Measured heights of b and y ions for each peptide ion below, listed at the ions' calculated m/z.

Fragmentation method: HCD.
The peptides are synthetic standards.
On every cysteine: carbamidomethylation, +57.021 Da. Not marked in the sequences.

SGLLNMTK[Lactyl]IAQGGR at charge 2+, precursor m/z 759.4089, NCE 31
Mz 232.140 Int 100 <y2>,
Mz 175.119 Int 49 <y1>,
Mz 401.233 Int 30 <y7^2>,
Mz 902.505 Int 15 <y8>,
Mz 672.353 Int 14 <b13^2>,
Mz 289.162 Int 13 <y3>,
Mz 258.145 Int 13 <b3>,
Mz 488.258 Int 8 <y5>,
Mz 1260.673 Int 8 <y11>,
Mz 601.342 Int 6 <y6>,
Mz 417.220 Int 6 <y4>,
Mz 801.458 Int 6 <y7>,
Mz 1147.589 Int 5 <y10>,
Mz 1033.546 Int 5 <y9>,
Mz 371.229 Int 3 <b4>,
Mz 717.360 Int 3 <b7>,
Mz 616.312 Int 3 <b6>,
Mz 1030.560 Int 2 <b9>,
Mz 451.756 Int 2 <y8^2>,
Mz 145.061 Int 1 <b2>,
Mz 485.272 Int 1 <b5>,
Mz 917.476 Int 1 <b8>

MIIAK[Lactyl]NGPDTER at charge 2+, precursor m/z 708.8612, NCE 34
Mz 1059.506 Int 100 <y9>,
Mz 1172.591 Int 73 <y10>,
Mz 788.353 Int 72 <y7>,
Mz 245.132 Int 71 <b2>,
Mz 175.119 Int 62 <y1>,
Mz 988.469 Int 60 <y8>,
Mz 674.310 Int 46 <y6>,
Mz 405.209 Int 21 <y3>,
Mz 617.289 Int 18 <y5>,
Mz 358.216 Int 18 <b3>,
Mz 304.162 Int 6 <y2>,
Mz 429.253 Int 5 <b4>,
Mz 494.738 Int 4 <y8^2>,
Mz 530.257 Int 4 <y9^2>

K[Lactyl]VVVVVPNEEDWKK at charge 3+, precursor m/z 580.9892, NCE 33
Mz 1045.495 Int 100 <y8>,
Mz 498.329 Int 69 <b4>,
Mz 399.260 Int 57 <b3>,
Mz 523.251 Int 57 <y8^2>,
Mz 597.397 Int 48 <b5>,
Mz 300.192 Int 38 <b2>,
Mz 948.442 Int 27 <y7>,
Mz 461.287 Int 18 <y3>,
Mz 834.399 Int 16 <y6>,
Mz 147.113 Int 14 <y1>,
Mz 1144.563 Int 13 <y9>,
Mz 705.357 Int 11 <y5>,
Mz 1243.632 Int 8 <y10>,
Mz 696.465 Int 8 <b6>,
Mz 576.314 Int 8 <y4>,
Mz 275.208 Int 7 <y2>,
Mz 572.785 Int 5 <y9^2>,
Mz 622.320 Int 1 <y10^2>,
Mz 671.854 Int 1 <y11^2>,
Mz 721.388 Int 1 <y12^2>

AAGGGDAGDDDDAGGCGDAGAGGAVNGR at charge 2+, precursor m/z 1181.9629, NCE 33
Mz 829.427 Int 100 <y10>,
Mz 1275.549 Int 62 <y15>,
Mz 346.183 Int 53 <y3>,
Mz 630.332 Int 53 <y7>,
Mz 758.390 Int 50 <y9>,
Mz 175.119 Int 42 <y1>,
Mz 1001.476 Int 34 <y12>,
Mz 573.310 Int 34 <y6>,
Mz 232.140 Int 33 <y2>,
Mz 1346.587 Int 31 <y16>,
Mz 1218.528 Int 23 <y14>,
Mz 701.369 Int 23 <y8>,
Mz 445.252 Int 21 <y4>,
Mz 1461.614 Int 19 <y17>,
Mz 1576.641 Int 15 <y18>

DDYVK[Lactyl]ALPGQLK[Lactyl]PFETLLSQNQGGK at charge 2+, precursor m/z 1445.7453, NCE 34
Mz 1418.727 Int 100 <y13>,
Mz 718.348 Int 79 <y7>,
Mz 394.124 Int 77 <b3>,
Mz 693.309 Int 47 <b5>,
Mz 831.432 Int 46 <y8>,
Mz 764.346 Int 29 <b6>,
Mz 1045.564 Int 28 <y10>,
Mz 493.193 Int 24 <b4>,
Mz 944.516 Int 22 <y9>,
Mz 147.113 Int 21 <y1>